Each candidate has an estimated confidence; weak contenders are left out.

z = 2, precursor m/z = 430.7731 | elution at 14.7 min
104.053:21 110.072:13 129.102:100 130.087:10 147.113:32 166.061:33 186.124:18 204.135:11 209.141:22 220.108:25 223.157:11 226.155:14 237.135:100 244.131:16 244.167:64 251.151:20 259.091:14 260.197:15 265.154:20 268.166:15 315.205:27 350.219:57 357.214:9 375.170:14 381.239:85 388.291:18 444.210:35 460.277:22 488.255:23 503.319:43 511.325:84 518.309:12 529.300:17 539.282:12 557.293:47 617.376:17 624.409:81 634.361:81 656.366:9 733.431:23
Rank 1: VHLPVAPK
Probability correct: 99%
Chemical formula: C41H69N11O9 | Calculated monoisotopic mass: 859.5280 Da | Bonds covered: 6 of 7 | Stretches of unproven order: P4-V5
Explained peaks: 110.072 imm. H, 129.102 y1-H2O, 130.087 y1-NH3, 147.113 y1, 209.141 a2, 223.157 HL-CO internal, 226.155 y2-H2O, 237.135 b2, 244.167 y2, 251.151 HL internal, 268.166 PVA internal, 315.205 y3, 350.219 b3, 381.239 y7++, 511.325 y5, 617.376 b6, 624.409 y6
Looks chimeric with: GKEEIVMDKIK/3 at m/z 430.58, with 186.124 b2, 260.197 y2, 388.291 y3, 444.210 b4, 503.319 y4, 557.293 b5, 634.361 y5, 656.366 b6, 733.431 y6

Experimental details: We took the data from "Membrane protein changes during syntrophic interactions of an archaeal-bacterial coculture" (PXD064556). Organisms in this study: Nitratidesulfovibrio vulgaris str. Hildenborough and Methanococcus maripaludis S2. The sample: treatment: monoculture; material: whole cells; medium: CCMA medium, anaerobic, 37 °C; time: stationary phase. Proteins were subjected to digestion with trypsin. Precursors were fragmented using HCD; instrument: Orbitrap Exploris 480.